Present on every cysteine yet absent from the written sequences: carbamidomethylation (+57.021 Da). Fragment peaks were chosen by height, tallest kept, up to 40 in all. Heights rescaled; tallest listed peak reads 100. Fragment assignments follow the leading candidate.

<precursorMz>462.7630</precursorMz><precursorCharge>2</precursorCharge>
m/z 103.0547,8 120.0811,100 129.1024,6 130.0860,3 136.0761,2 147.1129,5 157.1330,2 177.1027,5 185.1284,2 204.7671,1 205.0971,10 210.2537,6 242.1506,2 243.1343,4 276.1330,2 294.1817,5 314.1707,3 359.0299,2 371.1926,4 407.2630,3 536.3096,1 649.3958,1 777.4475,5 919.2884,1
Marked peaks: 147.1129 is y1, 294.1817 is y2, 407.2630 is y3, 536.3096 is y4, 649.3958 is y5, 777.4475 is y7, 205.0971 is b2, 276.1330 is b3, 129.1024 is y1-H2O, 130.0860 is y1-NH3, 177.1027 is a2, 157.1330 is int. AI-CO, 185.1284 is int. AI, 242.1506 is int. GAI, 243.1343 is int. IE, 314.1707 is int. AIE, 371.1926 is int. GAIE, 120.0811 is imm. F
Sequence: FGAIELFK [99%]
Monoisotopic mass: 923.5117 Da
Explained intensity: 89%
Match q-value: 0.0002
Observed mass: 923.511 Da

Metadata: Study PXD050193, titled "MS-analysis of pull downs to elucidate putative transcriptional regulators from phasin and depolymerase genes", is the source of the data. The sample under study is from Cupriavidus necator H16. Experimental condition: strain: Re2058/pCB113 (derived from H16); material: promoter pull-down eluate from crude protein extract; medium: mineral salts medium with canola oil and urea; treatment: promoter DNA pull-down. Enzyme used for proteolysis: trypsin. MS/MS acquired on Q Exactive HF. Multiply charged fragments may be listed at their singly charged m/z, since the data were charge-deconvoluted.